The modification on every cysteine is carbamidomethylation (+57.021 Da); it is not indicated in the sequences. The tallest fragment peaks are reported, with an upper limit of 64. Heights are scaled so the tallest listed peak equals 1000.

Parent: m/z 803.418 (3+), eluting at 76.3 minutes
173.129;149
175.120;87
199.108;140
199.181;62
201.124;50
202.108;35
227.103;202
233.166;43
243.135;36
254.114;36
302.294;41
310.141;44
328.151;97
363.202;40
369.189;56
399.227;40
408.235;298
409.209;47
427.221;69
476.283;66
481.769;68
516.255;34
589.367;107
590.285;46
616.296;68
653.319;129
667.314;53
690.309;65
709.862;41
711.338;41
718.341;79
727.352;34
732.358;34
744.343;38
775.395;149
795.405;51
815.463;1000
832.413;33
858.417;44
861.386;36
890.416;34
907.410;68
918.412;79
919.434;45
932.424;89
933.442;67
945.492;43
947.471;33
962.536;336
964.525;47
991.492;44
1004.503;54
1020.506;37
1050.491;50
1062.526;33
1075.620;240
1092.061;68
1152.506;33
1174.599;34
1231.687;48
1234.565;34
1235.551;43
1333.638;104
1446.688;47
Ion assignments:
175.120 → y1 +R
363.202 → y3 +TS
476.283 → y4 +L
589.367 → y5 +L
815.463 → y7 +PE
408.235 → y7^2
962.536 → y8 +F
481.769 → y8^2
1075.620 → y9 +L
1231.687 → y11 +GV
227.103 → b2 +PE
328.151 → b3 +T
427.221 → b4 +V
590.285 → b5 +Y
718.341 → b6 +Q
947.471 → b8 +KT
1062.526 → b9 +D
1234.565 → b11 +DG
1333.638 → b12 +V
667.314 → b12^2
1446.688 → b13 +L
399.227 → y7-18^2
945.492 → y8-17
310.141 → b3-18
409.209 → b4-18
199.108 → a2
173.129 → int. TV-28
201.124 → int. TV
243.135 → int. EL
Putative peptide: PETVYQKTDDGVLFPELLTSR
Probability correct: 0.99
Other possibilities: -
Elemental formula: C108H170N26O36
Share of listed intensity explained: 66%
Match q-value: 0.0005
From protein: fructose-bisphosphate aldolase (FBA1, D7FPZ7)
Neutral mass: 2407.232 Da
Cleavage: one end was not made by the enzyme
Stretches of unproven order: P1-E2, K7-T8, P15-E16, T19-S20

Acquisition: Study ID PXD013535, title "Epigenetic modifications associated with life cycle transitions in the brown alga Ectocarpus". Origin (species): Ectocarpus siliculosus. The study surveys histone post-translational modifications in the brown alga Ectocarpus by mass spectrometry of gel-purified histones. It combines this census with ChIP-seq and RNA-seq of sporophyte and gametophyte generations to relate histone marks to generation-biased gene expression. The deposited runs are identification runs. Proteins were proteolysed with trypsin. The measurements used Q Exactive HF-X as the mass spectrometer and HCD for fragmentation.